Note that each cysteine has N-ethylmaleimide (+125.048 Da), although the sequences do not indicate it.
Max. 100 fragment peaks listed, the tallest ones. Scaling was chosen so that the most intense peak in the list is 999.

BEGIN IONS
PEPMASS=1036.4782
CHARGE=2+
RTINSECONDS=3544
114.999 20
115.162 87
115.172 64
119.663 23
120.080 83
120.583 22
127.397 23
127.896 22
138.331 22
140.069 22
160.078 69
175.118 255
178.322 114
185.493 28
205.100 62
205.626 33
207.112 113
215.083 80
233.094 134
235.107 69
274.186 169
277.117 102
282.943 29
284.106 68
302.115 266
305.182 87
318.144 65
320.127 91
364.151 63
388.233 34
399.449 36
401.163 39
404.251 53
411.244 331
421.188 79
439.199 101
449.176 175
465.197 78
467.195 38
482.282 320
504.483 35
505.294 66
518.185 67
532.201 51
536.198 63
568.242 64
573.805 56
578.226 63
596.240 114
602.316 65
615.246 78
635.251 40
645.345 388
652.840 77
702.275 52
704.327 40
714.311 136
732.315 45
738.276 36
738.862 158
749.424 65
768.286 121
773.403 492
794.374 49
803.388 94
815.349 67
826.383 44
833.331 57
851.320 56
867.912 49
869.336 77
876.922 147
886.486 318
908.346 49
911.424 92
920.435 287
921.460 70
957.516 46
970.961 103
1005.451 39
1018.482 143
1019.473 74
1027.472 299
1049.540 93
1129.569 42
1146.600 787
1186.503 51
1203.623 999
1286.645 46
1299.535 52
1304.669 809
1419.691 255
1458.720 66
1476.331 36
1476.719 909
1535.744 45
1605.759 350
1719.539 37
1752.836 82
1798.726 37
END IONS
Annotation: {"120.080": "immonium F", "175.118": "y_1+", "205.100": "a_2+", "207.112": "SF-CO internal", "215.083": "b_2-H2O+", "233.094": "b_2+", "235.107": "SF internal", "274.186": "y_2+", "277.117": "FE internal", "302.115": "b_3-H2O+", "318.144": "GPY internal", "320.127": "b_3+", "364.151": "SFE internal", "411.244": "y_3+", "439.199": "a_4+", "465.197": "TSFE internal", "467.195": "b_4+", "482.282": "y_4+", "568.242": "a_5+", "573.805": "y_9++", "578.226": "b_5-H2O+", "596.240": "b_5+", "602.316": "y_10++", "635.251": "b_6-H2O+", "645.345": "y_5+", "652.840": "y_11++", "738.862": "y_13++", "768.286": "b_7+", "773.403": "y_6+", "794.374": "y_14-H2O++", "803.388": "y_14++", "851.320": "b_8-H2O+", "867.912": "y_15-H2O++", "869.336": "b_8+", "876.922": "y_15++", "886.486": "y_7+", "908.346": "b_9-H2O+", "911.424": "y_16-H2O++", "920.435": "y_16++", "970.961": "y_17++", "1027.472": "parent-H2O++", "1049.540": "y_8+", "1129.569": "y_9-NH3+", "1146.600": "y_9+", "1203.623": "y_10+", "1304.669": "y_11+", "1419.691": "y_12+", "1458.720": "y_13-H2O+", "1476.719": "y_13+", "1605.759": "y_14+", "1752.836": "y_15+"}
Top candidate: MTSFEGDTGPYLQYAHVR, 99%
Molecular formula: C92H134N24O29S
Error: -2.4 ppm
Matched intensity: 79%
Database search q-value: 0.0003

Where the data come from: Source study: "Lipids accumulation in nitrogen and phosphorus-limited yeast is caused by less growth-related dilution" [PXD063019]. Species listed for the study: Yarrowia lipolytica and Rhodotorula toruloides. Proteins were subjected to digestion with trypsin. The technique used to fragment the peptides was HCD.